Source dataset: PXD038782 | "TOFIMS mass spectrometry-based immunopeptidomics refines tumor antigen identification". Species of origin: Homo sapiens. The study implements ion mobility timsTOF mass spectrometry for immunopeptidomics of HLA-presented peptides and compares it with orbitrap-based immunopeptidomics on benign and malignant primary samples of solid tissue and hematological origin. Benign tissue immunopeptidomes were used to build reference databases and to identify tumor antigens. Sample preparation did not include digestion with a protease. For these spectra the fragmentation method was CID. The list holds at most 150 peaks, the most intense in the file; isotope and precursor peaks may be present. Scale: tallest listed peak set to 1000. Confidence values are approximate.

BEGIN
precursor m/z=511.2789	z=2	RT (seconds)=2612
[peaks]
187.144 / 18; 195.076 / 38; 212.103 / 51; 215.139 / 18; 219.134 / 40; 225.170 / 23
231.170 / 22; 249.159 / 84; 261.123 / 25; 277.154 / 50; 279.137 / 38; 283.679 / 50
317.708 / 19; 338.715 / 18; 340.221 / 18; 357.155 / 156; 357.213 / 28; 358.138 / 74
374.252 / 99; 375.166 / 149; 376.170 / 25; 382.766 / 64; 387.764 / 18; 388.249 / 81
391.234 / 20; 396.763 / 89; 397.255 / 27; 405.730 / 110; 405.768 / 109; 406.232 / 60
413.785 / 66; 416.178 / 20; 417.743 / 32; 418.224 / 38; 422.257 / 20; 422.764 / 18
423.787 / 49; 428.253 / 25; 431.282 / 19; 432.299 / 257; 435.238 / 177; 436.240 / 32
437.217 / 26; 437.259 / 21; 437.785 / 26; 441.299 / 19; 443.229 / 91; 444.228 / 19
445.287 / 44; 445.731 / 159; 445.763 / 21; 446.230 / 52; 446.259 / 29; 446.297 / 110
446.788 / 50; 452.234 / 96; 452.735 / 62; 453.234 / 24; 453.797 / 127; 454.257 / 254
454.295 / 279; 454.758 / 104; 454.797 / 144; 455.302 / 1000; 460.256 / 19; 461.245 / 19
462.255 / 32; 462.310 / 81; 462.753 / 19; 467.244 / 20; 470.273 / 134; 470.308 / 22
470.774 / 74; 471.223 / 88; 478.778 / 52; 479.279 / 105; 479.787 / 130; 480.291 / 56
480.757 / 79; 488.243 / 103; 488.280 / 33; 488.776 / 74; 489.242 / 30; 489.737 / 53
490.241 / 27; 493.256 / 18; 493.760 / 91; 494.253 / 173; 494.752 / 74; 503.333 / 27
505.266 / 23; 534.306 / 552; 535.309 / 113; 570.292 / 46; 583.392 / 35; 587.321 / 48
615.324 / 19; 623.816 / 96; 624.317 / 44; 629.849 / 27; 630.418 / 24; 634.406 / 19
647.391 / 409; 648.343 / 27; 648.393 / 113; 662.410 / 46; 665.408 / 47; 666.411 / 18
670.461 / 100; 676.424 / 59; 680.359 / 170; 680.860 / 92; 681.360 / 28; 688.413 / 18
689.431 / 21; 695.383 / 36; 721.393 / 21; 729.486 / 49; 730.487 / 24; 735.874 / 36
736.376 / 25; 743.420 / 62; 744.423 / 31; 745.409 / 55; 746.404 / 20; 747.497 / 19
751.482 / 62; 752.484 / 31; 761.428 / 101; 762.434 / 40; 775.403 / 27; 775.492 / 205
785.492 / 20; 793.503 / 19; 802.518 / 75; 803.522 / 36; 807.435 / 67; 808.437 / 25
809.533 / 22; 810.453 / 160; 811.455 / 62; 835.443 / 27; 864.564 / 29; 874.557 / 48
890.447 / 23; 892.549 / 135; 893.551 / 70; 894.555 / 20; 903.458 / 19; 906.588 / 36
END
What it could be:
- NPYIVRM(+15.99)I, probability 99%
Formula: C46H76N12O12S | Calculated mass: 1020.5426 Da | Precursor error: +0.6 ppm | Explained intensity: 32% | Source protein: Tyrosine-protein kinase SYK (SYK, P43405) | Position in protein: 429-436 | Protein's organism: Homo sapiens | Observed mass: 1020.543 Da | Residues the ladder does not order: none
Fragment ions:
195.08 → b2-NH3
212.10 → b2
215.14 → y2-CH4SO
279.14 → y2
357.16 → b3-H2O
358.14 → b3-NH3
375.17 → b3
376.17 → b3 13C
405.73 → y6 2+
406.23 → y6 2+ 13C
422.26 → y7-CH4SO 2+
435.24 → y3
436.24 → y3 13C
437.22 → b7-NH3 2+
445.73 → b7 2+
446.23 → b7 2+ 13C
454.26 → y7 2+
454.76 → y7 2+ 13C
470.31 → y4-CH4SO
471.22 → b4-NH3
479.28 → precursor-CH4SO 2+
534.31 → y4
535.31 → y4 13C
570.29 → b5-NH3
583.39 → y5-CH4SO
587.32 → b5
647.39 → y5
648.39 → y5 13C
743.42 → b6
744.42 → b6 13C
810.45 → y6
811.46 → y6 13C
890.45 → b7
Probably co-isolated: DALM(+15.99)KSLQV, charge 2, m/z 510.77; its peaks: y4 446.26, y6 721.39, b7 775.40, b8 903.46